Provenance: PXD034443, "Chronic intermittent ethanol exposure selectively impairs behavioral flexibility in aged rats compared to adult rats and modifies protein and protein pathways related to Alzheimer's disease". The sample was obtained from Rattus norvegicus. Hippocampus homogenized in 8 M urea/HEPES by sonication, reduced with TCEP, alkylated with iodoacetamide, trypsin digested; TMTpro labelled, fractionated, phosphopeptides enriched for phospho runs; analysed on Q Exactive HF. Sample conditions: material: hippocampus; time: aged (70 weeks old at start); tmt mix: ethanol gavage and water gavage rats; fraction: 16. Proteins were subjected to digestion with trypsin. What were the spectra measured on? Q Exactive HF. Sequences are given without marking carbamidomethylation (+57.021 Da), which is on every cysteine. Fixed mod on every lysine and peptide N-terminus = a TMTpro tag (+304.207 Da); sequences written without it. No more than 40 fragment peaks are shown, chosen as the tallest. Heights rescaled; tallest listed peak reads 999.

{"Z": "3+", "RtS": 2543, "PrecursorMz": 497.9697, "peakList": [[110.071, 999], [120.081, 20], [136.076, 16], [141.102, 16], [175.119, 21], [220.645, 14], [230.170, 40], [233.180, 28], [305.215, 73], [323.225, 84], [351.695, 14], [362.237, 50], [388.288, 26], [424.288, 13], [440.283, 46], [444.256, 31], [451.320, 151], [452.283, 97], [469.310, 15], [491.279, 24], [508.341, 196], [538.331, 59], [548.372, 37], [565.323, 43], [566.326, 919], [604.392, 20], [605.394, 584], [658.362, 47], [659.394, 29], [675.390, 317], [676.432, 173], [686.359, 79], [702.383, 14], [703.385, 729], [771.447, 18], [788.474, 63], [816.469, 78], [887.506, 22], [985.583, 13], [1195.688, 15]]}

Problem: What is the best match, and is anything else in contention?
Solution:
1. FNHLAPGK | 99%

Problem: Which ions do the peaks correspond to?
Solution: 110.071 -> imm H, 120.081 -> imm F, 305.215 -> cleaved tag, 424.288 -> a1+, 444.256 -> b5++, 451.320 -> y1+, 452.283 -> b1+, 508.341 -> y2+, 538.331 -> a2+, 566.326 -> b2+, 605.394 -> y3+, 675.390 -> a3+, 676.432 -> y4+, 686.359 -> b3-NH3+, 703.385 -> b3+, 788.474 -> a4+, 816.469 -> b4+, 887.506 -> b5+